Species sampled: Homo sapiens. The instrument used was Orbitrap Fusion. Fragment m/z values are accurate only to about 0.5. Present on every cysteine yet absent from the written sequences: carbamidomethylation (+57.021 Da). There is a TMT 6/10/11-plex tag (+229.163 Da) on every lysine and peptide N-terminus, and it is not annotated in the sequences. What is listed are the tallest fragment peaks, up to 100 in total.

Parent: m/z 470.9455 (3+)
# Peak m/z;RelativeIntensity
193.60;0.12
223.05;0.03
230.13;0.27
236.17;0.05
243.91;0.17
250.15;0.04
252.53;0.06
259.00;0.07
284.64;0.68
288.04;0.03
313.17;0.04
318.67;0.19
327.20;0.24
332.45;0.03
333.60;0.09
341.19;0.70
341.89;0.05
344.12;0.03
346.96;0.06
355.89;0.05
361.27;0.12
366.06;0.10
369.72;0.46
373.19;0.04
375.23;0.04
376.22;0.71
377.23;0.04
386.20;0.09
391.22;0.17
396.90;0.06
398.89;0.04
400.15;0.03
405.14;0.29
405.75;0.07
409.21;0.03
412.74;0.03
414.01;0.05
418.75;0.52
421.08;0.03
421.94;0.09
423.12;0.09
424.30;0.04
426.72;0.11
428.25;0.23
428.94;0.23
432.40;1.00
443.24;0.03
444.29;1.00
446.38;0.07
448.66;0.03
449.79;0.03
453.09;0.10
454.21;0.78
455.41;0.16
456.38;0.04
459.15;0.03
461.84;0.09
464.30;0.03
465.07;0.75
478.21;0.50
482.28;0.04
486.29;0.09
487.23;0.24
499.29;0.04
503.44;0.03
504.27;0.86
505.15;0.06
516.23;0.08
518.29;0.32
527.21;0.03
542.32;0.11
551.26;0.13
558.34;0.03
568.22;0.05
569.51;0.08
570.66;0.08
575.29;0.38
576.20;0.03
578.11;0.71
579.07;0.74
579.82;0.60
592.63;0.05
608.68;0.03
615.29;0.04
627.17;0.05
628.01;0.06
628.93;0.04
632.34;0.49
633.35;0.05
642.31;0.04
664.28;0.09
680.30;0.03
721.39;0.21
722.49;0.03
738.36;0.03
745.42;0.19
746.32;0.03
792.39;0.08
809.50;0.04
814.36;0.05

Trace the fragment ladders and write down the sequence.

The precursor is at m/z 470.9455, its charge is 3+, and its neutral mass is 1409.815 Da.

The y ladder begins at 19.018 (water plus a proton) and is read from the C-terminus:
y1 376.22: +357.20 = K(+229.16)
y2 504.27: +128.05 = Q
y3 575.29: +71.02 = A
y4 632.34: +57.05 = G
y5 745.42: +113.08 = L/I
MH+ - last y ion: 665.40 = residues left unassigned

Starting from a proton (1.007), the b series reads from the N-terminus:
b1 386.20: +385.19 = R with the terminal +229.16
b2 499.29: +113.09 = L/I

The complement of y 745.42 lies 167.12 from b 499.29: residues left unassigned

Result: RL{167.12}LGAQK, incomplete where a mass is shown. L = Leu or Ile.

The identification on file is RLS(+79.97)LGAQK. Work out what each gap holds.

S(+79.97) accounts for the 167.12 gap (calc. 166.998).
Its calculated mass is 1409.816 Da, and the precursor gives 1409.815.

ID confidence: 0.99
Peaks accounted for:
193.60	b1++
284.64	b3-H3PO4++
333.60	b3++
341.19	b4-H3PO4++
369.72	b5-H3PO4++
373.19	y5++
376.22	y1
377.23	y1 isotope
386.20	b1
405.14	b6-H3PO4++
418.75	b5++
454.21	b6++
465.07	p-H2O+++
482.28	b2-NH3
486.29	y2-H2O
487.23	y2-NH3
499.29	b2
504.27	y2
505.15	y2 isotope
518.29	b7++
575.29	y3
576.20	y3 isotope
632.34	y4
633.35	y4 isotope
745.42	y5
746.32	y5 isotope
809.50	b6-H3PO4